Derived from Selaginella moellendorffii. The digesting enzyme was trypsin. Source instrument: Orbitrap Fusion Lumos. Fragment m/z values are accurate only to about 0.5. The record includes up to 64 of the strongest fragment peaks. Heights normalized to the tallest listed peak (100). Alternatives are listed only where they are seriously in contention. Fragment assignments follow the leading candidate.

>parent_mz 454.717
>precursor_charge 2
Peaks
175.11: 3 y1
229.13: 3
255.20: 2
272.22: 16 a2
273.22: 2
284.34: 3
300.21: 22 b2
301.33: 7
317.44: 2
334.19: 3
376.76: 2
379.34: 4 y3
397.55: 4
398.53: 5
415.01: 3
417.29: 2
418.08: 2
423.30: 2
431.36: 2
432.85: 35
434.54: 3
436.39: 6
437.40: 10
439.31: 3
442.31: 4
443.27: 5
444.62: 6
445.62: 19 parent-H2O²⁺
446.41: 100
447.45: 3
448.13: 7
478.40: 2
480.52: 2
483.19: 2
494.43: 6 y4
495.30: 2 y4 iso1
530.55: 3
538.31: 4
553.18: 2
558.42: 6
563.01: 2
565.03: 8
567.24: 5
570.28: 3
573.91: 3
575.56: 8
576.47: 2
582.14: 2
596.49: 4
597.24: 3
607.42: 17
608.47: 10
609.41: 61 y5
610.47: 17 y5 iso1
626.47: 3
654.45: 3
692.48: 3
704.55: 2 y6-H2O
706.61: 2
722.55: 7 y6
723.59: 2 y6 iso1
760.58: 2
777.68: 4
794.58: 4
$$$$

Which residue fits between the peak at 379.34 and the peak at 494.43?
The residue mass of aspartate (D) is 115.03, which matches the gap of 115.09.

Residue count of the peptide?
7 amino acid residues.

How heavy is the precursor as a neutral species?
907.419 Da, from (m/z − 1.00728) × 2.

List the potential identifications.
1. WLDDGFR, 90%

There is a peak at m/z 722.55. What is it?
mz=722.55; ion=y6; description=the last 6 residues (LDDGFR), charge 1+

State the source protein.
Mannosyltransferase (GT22A2, D8SQZ7), residues 447 to 453.

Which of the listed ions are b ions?
b2.

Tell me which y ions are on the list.
y1, y3, y4, y5 and y6.